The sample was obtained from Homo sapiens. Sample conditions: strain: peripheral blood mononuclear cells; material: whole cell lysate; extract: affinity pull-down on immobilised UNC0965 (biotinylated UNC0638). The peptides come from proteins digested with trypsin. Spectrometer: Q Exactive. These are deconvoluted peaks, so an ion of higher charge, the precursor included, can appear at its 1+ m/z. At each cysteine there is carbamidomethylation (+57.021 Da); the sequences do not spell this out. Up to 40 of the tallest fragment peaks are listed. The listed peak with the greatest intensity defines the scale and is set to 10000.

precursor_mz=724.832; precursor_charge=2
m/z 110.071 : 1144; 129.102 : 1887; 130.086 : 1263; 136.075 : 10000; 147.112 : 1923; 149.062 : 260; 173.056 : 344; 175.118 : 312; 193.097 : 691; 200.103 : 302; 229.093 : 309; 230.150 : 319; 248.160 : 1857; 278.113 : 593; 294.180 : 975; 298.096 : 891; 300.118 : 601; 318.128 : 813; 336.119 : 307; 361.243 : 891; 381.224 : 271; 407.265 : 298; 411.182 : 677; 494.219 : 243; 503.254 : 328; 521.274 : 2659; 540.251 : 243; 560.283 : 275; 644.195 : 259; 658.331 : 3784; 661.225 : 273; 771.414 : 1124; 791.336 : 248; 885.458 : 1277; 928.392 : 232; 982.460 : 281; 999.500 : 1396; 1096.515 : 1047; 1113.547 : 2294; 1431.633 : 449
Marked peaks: y1 147.112, y2 248.160, y3 361.243, y4 521.274, y5 658.331, y6 771.414, y7 885.458, y8 999.500, y9 1113.547, b2 173.056, b3 336.119, b7 791.336, b8 928.392, y1-H2O 129.102, y1-NH3 130.086, y2-H2O 230.150, y9-NH3 1096.515, b6-NH3 661.225, internal NN 229.093, internal YN 278.113, internal HC 298.096, internal IHC 411.182, Imm-H 110.071, Imm-Y 136.075
Best hit: DGYNNNIHCLTK
P(correct): 99%
Mods: only the fixed ones; Theoretical neutral mass: 1447.6514 Da; Matched intensity: 85%; Bonds covered: 10 of 11; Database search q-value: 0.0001; Species: Homo sapiens; Measured neutral mass: 1447.649 Da; Order not shown by the fragments: D1-G2